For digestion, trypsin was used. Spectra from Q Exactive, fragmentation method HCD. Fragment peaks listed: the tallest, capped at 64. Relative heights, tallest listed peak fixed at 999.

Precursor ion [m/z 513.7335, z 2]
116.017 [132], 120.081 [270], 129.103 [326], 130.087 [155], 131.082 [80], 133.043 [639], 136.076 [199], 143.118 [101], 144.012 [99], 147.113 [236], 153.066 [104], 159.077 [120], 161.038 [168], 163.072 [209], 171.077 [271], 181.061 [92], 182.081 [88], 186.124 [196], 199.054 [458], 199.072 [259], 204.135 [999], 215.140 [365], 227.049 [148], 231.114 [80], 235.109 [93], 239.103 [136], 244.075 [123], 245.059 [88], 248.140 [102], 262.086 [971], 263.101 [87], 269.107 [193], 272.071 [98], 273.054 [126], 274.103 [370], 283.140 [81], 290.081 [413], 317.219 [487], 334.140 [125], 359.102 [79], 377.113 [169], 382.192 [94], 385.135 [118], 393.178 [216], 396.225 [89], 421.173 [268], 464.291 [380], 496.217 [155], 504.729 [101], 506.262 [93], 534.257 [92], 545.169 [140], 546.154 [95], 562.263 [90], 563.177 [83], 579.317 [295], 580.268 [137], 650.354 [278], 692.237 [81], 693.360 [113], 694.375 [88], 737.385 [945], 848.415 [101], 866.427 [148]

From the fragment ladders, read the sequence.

Precursor (2+) at m/z 513.7335: neutral mass 1025.452 Da.

In the y series, reading runs from the C-terminus and begins at water plus a proton (19.018):
y1 147.113: +128.095 = K
y2 204.135: +57.022 = G
y3 317.219: +113.084 = L/I
y4 464.291: +147.072 = F
y5 579.317: +115.026 = D
y6 650.354: +71.037 = A
y7 737.385: +87.031 = S
y8 866.427: +129.042 = E
From the final y ion to the whole peptide (MH+): 160.03 = C(+57.02)

b series, N-terminal residue first, counted from a proton (1.007):
b2 290.081: +289.074 = a mass that would fit C(+57.02) + E
b3 377.113: +87.032 = S
b 563.177: +186.064 = a mass that would fit W, or A + D, or E + G

The matching sequence is C(cam)ESADFLGK, which has a calculated mass of 1025.449 Da. The ladders do not distinguish L from I.

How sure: secure
Labelled peaks: immonium F at 120.081, y1-H2O+ at 129.103, y1-NH3+ at 130.087, int. SA-CO at 131.082, a1+ at 133.043, y1+ at 147.113, int. SA at 159.077, y2-H2O+ at 186.124, y2+ at 204.135, int. DF-CO at 235.109, a2+ at 262.086, int. DF at 263.101, b2-H2O+ at 272.071, int. SAD at 274.103, b2+ at 290.081, y3+ at 317.219, int. ADF at 334.140, b3-H2O+ at 359.102, b3+ at 377.113, int. SADF at 421.173, y4+ at 464.291, precursor-H2O++ at 504.729, b5-H2O+ at 545.169, b5+ at 563.177, y5+ at 579.317, y6+ at 650.354, b6-H2O+ at 692.237, y7+ at 737.385, y8-H2O+ at 848.415, y8+ at 866.427